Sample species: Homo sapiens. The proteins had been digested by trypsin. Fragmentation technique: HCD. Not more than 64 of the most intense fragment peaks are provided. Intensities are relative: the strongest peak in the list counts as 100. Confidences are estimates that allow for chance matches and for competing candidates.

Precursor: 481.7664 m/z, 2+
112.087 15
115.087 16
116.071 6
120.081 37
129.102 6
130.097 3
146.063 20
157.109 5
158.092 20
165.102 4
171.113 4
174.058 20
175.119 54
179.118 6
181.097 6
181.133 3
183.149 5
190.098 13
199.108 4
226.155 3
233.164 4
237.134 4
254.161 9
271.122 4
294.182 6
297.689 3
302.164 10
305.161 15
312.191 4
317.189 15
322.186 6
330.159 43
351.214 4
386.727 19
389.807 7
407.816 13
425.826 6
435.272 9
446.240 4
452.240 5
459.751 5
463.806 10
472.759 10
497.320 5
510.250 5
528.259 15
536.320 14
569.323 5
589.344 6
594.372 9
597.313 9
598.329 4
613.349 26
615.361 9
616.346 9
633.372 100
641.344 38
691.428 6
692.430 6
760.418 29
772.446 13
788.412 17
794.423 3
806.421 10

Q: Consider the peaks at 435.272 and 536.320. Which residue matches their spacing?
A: The match is threonine (T): gap 101.048, residue mass 101.048.

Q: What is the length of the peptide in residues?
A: Number of residues: 7.

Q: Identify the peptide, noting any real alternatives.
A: [Acetyl]-MRPTLFR
Estimated probability: 99%
Lower-ranked matches: none

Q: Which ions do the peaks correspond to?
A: y1 = 175.119, y2 = 322.186, y3 = 435.272, y4 = 536.320, y5 = 633.372, y5^2+ = 317.189, b1 = 174.058, b2 = 330.159, b4 = 528.259, b5 = 641.344, b6 = 788.412, y1-H2O = 157.109, y1-NH3 = 158.092, y2-NH3 = 305.161, y5-H2O = 615.361, y5-NH3 = 616.346, y6-NH3 = 772.446, y6-NH3^2+ = 386.727, b4-H2O = 510.250, a1 = 146.063, a2 = 302.164, a5 = 613.349, a6 = 760.418, prec-H2O^2+ = 472.759, internal PT-CO = 171.113, internal PT-H2O = 181.097, internal PT = 199.108, internal RP = 254.161, internal PTL-H2O = 294.182, internal PTL = 312.191, immonium R-NH3 = 112.087, immonium F = 120.081